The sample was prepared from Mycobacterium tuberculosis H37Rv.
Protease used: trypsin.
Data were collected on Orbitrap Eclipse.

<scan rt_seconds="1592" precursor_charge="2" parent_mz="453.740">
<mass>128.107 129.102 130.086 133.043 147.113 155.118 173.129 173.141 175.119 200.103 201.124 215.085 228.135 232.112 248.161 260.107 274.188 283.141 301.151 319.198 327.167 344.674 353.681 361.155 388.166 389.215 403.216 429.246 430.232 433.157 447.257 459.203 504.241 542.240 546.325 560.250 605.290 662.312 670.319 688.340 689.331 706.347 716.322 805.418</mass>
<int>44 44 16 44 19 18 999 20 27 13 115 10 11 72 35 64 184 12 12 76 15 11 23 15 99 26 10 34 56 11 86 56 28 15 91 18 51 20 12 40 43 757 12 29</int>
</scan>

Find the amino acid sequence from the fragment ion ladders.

Precursor record: m/z 453.740 | charge 2+ | neutral mass 905.465 Da.

Reading the y ions from the C-terminus, with water plus a proton (19.018) as the start:
y1 147.113: +128.095 = K
y2 248.161: +101.048 = T
y3 319.198: +71.037 = A
y4 447.257: +128.059 = Q
y5 546.325: +99.068 = V
y7 805.418: +259.093 = a gap consistent with C(+57.02) + V, or M + Q
Last y ion to whole peptide (MH+): 101.05 = T

Stepping through the b ions from the N-terminus, beginning from a proton (1.007):
b2 201.124: +200.117 = a gap consistent with L/I + S, or T + V
b3 361.155: +160.031 = C(+57.02)

Across the two ladders, b 201.124 to the complement of y 805.418: 99.06 = V

The matched peptide is TVC[+57.0215]VQATK, calculated mass 905.464 Da.

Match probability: 0.99
Assignments: y1 at 147.113, y2 at 248.161, y3 at 319.198, y4 at 447.257, y5 at 546.325, y6²⁺ at 353.681, y7 at 805.418, y7²⁺ at 403.216, b2 at 201.124, b3 at 361.155, y1-H2O at 129.102, y1-NH3 at 130.086, y4-H2O at 429.246, y4-NH3 at 430.232, y6-H2O at 688.340, y6-NH3 at 689.331, y6-H2O²⁺ at 344.674, a2 at 173.129, internal QA at 200.103, internal VQ at 228.135, internal VC[+57.0215]-CO at 232.112, internal VC[+57.0215] at 260.107, internal QAT-H2O at 283.141, internal QAT at 301.151, internal C[+57.0215]VQ at 388.166, internal C[+57.0215]VQA at 459.203, C(cam) immonium at 133.043